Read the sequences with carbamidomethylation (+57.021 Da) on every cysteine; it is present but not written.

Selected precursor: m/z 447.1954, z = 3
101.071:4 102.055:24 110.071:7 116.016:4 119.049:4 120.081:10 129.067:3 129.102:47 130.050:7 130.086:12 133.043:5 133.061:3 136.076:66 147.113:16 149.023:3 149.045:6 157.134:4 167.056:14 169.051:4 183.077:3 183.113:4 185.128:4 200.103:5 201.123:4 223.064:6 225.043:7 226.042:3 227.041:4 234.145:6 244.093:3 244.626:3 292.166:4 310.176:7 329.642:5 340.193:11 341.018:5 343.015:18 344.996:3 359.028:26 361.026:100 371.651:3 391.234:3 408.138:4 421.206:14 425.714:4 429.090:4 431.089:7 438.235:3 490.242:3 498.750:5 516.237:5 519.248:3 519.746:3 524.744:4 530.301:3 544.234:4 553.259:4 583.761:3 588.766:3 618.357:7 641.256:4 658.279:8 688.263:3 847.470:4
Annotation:
147.113,y1 +K
310.176,y2 +Y
438.235,y3 +Q
553.259,y4 +D
588.766,y9(2+)
292.166,b2 +YK
391.234,b3 +V
544.234,b4 +E[Cation:Al]
658.279,b5 +N
329.642,b5(2+)
129.102,y1-H2O
130.086,y1-NH3
421.206,y3-NH3
641.256,b5-NH3
516.237,a4
101.071,imm. Q
102.055,imm. E
136.076,imm. Y
Candidates, best first:
  YKVENEDQYK with an aluminium ion in place of three protons (+23.958 Da); the site is not settled [0.90]
Taxon: Saccharomyces cerevisiae
Observed mass: 1338.564 Da

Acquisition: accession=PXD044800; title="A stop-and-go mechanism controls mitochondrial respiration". Organism of origin: Saccharomyces cerevisiae. Sample details: material: mitochondria. Protein digestion was performed with trypsin. Spectra were acquired on Orbitrap Exploris 480.